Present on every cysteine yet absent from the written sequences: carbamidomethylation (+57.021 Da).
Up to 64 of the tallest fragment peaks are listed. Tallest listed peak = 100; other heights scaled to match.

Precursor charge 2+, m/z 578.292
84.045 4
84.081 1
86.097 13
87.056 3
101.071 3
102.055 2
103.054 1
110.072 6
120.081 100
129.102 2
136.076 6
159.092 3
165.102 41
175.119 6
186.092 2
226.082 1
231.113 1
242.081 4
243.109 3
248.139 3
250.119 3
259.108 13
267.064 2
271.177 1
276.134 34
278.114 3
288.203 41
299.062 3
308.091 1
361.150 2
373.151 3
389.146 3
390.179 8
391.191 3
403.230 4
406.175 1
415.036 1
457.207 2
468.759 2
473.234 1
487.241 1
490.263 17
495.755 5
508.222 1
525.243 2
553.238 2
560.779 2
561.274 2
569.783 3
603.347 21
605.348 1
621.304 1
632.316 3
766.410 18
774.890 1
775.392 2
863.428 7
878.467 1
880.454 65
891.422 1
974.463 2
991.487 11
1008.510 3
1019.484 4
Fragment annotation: y1 +R (175.119), y2 +L (288.203), y3 +D (403.230), y4 +S (490.263), y5 +L (603.347), y6 +Y (766.410), y7 +N (880.454), y8 +Q (1008.510), b2 +FQ (276.134), b3 +N (390.179), b4 +Y (553.238), y2-NH3 (271.177), y4-NH3 (473.234), y7-NH3 (863.428), y8-NH3 (991.487), y8-H2O++ (495.755), b2-NH3 (259.108), b3-NH3 (373.151), a2 (248.139), a4 (525.243), precursor-NH3++ (569.783), int(QN) (243.109), int(NY-CO) (250.119), int(NY) (278.114), int(QNY) (406.175), Imm-Q-NH3 (84.045), Imm-L/I (86.097), Imm-N (87.056), Imm-Q (101.071), Imm-F (120.081), Imm-Y (136.076)
Matches:
- FQNYLSDLR 99%
PTMs: none | Neutral mass: 1154.569 Da

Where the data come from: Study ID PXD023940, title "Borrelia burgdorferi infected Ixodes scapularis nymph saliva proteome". Recorded for this sample: organism: Ixodes scapularis; material: saliva. Proteins were cut into peptides with trypsin. These spectra were measured on Q Exactive.